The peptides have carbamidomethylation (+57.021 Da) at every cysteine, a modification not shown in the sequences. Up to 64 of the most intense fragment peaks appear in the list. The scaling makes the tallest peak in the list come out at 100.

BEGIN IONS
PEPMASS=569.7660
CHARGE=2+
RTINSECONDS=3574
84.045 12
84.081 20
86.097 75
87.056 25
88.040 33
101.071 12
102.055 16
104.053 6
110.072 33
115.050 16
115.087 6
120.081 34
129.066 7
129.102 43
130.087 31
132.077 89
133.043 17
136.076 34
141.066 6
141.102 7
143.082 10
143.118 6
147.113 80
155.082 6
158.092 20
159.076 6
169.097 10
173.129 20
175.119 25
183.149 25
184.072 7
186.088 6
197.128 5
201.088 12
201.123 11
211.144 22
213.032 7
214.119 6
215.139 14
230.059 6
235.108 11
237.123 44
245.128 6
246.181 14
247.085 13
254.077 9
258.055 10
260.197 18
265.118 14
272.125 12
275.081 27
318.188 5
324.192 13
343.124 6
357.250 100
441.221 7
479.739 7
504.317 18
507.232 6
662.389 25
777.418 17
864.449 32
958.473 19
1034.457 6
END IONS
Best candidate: NCSN[+0.9840]GTFPIK
Confidence in the match: confident, 99%
Chemical formula: C48H75N13O17S
Matched intensity: 52%
Bond coverage: 7 of 9
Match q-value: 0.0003
Protein: Eukaryotic translation initiation factor 2 subunit 1 (eif-2alpha, Q9BKU3)
Residues: 213-222
Precursor neutral mass: 1137.517 Da
What each peak is:
y3 357.250
y1 147.113
imm L/I 86.097
y1-H2O 129.102
imm F 120.081
y8 864.449
y1-NH3 130.087
b2 275.081
a1 87.056
PI-CO internal 183.149
y6 662.389
PI internal 211.144
imm K-NH3 84.081
y2 260.197
y4 504.317
y7 777.418
imm C(cam) 133.043
a2 247.085
b2-NH3 258.055
GT-H2O internal 141.066
GT internal 159.076
FP internal 245.128

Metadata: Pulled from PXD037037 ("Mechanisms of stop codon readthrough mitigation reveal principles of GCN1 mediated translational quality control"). Species in the dataset: Caenorhabditis elegans and Homo sapiens. The digest was prepared with trypsin. Fragmentation was carried out by HCD, with Q Exactive HF as the instrument.